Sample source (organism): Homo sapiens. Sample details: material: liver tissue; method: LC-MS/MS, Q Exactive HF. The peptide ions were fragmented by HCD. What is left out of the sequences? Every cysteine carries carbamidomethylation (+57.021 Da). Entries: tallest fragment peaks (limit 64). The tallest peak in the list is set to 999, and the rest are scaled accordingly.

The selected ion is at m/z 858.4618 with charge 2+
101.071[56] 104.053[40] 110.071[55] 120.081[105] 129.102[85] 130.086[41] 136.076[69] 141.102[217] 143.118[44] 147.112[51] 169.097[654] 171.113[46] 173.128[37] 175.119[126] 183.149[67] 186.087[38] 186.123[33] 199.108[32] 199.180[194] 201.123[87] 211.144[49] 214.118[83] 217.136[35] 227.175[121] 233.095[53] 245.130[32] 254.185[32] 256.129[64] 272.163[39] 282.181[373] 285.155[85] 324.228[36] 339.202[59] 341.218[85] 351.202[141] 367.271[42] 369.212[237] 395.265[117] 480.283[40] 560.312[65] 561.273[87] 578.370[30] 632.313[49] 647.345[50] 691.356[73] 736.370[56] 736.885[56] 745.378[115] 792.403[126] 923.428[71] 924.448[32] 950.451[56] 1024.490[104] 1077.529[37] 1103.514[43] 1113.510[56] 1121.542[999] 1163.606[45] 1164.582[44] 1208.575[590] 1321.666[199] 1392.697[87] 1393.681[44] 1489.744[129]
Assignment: LLPALSPTMTMGTVQR (high)
PTMs: none; Chemical formula: C74H130N20O22S2; Precursor error: -1.1 ppm; Explained intensity: 74%; Cleavages seen: 10 of 15; Protein match: Dihydrolipoyllysine-residue acetyltransferase component of pyruvate dehydrogenase complex, mitochondrial (DLAT, P10515); Species: Homo sapiens; Precursor neutral mass: 1714.909 Da; Order taken from the database: T8-M9, G12-Q15
Annotation: y1 +R = 175.12; y5 = 560.31; y6 +M = 691.36; y7 +T = 792.40; y9 +TM = 1024.49; y10 +P = 1121.54; y10 2+ = 561.27; y11 +S = 1208.58; y12 +L = 1321.67; y13 +A = 1392.70; y14 +P = 1489.74; y14 2+ = 745.38; b2 +LL = 227.18; b3 +P = 324.23; b4 +A = 395.27; y14-H2O 2+ = 736.37; a2 = 199.18; a4 = 367.27; int. PA-CO = 141.10; int. PA = 169.10; int. PT-CO = 171.11; int. LS-CO = 173.13; int. LP-CO = 183.15; int. PT = 199.11; int. LS = 201.12; int. LP = 211.14; int. TM = 233.10; int. LPA = 282.18; int. PALS = 369.21; imm. Q = 101.07; imm. M = 104.05